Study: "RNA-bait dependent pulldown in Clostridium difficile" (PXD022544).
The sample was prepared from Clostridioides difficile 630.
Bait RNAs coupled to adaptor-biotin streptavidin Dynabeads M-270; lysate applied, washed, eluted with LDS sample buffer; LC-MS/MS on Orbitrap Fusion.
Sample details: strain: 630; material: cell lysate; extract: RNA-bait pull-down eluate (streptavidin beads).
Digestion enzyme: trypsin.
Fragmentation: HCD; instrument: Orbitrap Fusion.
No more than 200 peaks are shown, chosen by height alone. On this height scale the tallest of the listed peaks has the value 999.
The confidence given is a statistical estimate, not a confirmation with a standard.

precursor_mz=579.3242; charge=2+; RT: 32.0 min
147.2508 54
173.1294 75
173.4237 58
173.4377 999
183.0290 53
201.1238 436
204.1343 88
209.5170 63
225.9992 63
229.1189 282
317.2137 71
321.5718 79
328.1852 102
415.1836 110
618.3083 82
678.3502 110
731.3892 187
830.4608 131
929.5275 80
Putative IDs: {"DIVVLDADLGK": "99%"}
Formula: C51H88N12O18
Monoisotopic mass: 1156.6340 Da
Precursor error: -0.1 ppm
Protein match: Transketolase, central and C-terminal (Sedoheptulose-7-phosphate:D-glyceraldehyde-3-phosphate glycolaldehydetransferase) (tkt', Q185J5)
Location: 21-31
Observed mass: 1156.634 Da
Residues whose order the peaks leave open: D1-I2, D6-D8, G10-K11
Peak labels: 201.1238 (a(2)), 204.1343 (y(2)), 229.1189 (b(2)), 317.2137 (y(3)), 328.1852 (b(3)), 415.1836 (internal LDAD), 618.3083 (y(6)), 731.3892 (y(7)), 830.4608 (y(8)), 929.5275 (y(9))